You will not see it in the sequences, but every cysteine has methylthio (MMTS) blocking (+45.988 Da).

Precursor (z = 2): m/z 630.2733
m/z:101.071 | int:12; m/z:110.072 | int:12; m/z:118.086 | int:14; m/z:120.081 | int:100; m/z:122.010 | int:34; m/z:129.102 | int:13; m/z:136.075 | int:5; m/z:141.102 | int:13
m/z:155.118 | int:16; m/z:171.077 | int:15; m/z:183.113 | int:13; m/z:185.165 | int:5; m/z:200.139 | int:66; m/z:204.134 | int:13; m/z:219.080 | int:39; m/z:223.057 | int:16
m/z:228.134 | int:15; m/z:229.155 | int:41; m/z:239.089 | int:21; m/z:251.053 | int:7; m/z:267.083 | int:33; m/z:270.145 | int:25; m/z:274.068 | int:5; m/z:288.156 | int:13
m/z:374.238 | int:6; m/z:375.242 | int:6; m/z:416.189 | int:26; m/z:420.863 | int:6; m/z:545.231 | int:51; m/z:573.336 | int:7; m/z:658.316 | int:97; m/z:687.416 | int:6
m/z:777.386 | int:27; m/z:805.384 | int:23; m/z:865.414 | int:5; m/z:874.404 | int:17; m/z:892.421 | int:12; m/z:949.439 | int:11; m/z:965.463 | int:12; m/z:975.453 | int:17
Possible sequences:
* RGSDELFSTCV 99%
Mods: only the fixed ones
Elemental formula: C51H82N14O19S2
Precursor error: -0.1 ppm
Matched intensity: 50%
Protein match: Polypyrimidine tract-binding protein 1 (PTBP1, P26599)
Residues: 14-24
Organism: Homo sapiens
Observed mass: 1258.532 Da
Specificity: one end was not made by the enzyme
Matched peaks:
Imm-F: 120.08
b6: 658.32
b5: 545.23
y2: 267.08
a7: 777.39
b4: 416.19
b7: 805.38
b9-H2O: 975.45
b8-H2O: 874.40
int. TC-CO: 223.06
y1: 118.09
b8: 892.42
int. TC: 251.05

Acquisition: Species: Homo sapiens. Experimental condition: material: nuclear extract of leukemia cells; treatment: anti-BRD4 pull-down; extract: BRD4 immunopurification, on-bead digest. Proteolysis: trypsin. The instrument was Q Exactive, and the fragmentation method was HCD.